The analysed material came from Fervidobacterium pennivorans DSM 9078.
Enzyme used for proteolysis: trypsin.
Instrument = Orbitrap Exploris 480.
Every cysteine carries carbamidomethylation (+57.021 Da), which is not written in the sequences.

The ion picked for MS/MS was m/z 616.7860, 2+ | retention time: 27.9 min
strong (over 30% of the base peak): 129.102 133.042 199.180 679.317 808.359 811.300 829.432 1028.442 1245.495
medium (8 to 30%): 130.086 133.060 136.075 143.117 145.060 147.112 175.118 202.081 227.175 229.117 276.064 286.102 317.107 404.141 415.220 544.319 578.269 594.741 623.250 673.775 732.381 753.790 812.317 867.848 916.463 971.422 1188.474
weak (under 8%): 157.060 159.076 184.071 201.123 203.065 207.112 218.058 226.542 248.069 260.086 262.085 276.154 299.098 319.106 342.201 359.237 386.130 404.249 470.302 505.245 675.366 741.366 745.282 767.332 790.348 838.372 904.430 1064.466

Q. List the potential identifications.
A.
* SGGDSPGMNAAIR (99%)

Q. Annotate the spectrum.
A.
m/z 829.432: y8+
m/z 732.381: y7+
m/z 415.220: y8++
m/z 916.463: y9+
m/z 145.060: b2+
m/z 175.118: y1+
m/z 544.319: y5+
m/z 317.107: b4+
m/z 202.081: b3+
m/z 404.141: b5+
m/z 386.130: b5-H2O+
m/z 260.086: int GDS
m/z 184.071: b3-H2O+
m/z 299.098: b4-H2O+
m/z 359.237: y3+

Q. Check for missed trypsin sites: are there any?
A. None.

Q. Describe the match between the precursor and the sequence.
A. Taking 616.7880 as the calculated m/z, the error equals -3.3 ppm.

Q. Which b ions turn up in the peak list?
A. b2, b3, b4 and b5.

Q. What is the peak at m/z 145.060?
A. The annotation at m/z 145.060 is b2+, which stands for the first 2 residues (SG), charge 1+.